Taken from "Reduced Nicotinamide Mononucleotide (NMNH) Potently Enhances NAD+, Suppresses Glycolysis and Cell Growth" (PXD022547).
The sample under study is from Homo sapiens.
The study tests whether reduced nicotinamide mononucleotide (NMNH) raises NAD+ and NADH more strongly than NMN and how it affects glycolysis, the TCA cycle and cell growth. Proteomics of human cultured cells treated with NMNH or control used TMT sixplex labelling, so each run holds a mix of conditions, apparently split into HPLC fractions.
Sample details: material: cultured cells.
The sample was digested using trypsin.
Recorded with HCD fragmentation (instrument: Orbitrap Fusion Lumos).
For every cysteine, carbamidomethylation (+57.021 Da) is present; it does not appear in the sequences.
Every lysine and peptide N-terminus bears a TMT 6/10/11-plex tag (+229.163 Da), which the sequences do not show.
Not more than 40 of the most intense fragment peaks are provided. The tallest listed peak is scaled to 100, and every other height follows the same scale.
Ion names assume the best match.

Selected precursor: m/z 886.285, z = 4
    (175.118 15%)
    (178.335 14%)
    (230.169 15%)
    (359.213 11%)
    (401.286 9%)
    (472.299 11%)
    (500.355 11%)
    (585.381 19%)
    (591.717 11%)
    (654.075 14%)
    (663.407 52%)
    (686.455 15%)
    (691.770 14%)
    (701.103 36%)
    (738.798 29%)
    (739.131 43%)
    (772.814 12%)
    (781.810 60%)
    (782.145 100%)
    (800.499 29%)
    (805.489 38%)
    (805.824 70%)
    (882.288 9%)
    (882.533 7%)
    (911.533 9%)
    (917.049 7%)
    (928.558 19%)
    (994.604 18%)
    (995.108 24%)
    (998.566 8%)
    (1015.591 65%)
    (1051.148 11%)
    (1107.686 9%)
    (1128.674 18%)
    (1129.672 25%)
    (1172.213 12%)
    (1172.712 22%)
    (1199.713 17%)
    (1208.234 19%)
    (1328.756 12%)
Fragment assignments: 175.118 is y1; 401.286 is y3; 500.355 is y4; 686.455 is y6; 800.499 is y7; 928.558 is y8; 1015.591 is y9; 1128.674 is y10; 1199.713 is y11; 1328.756 is y12; 359.213 is b1; 472.299 is b2; 585.381 is b3; 994.604 is b11 2+; 663.407 is b11 3+; 1051.148 is b12 2+; 701.103 is b12 3+; 1107.686 is b13 2+; 738.798 is b13 3+; 1172.213 is b14 2+; 781.810 is b14 3+; 805.489 is b15 3+; 911.533 is y8-NH3; 998.566 is y9-NH3; 230.169 is tag ion; 739.131 is b13 3+ 13C; 782.145 is b14 3+ 13C; 805.824 is b15 3+ 13C; 995.108 is b11 2+ 13C; 1172.712 is b14 2+ 13C
Ranked matches:
1) ELLPVKKFESEILEAISQNSVVIIR - 0.99
Share of listed intensity explained: 86%
Stretches of unproven order: P4-E11, S20-V21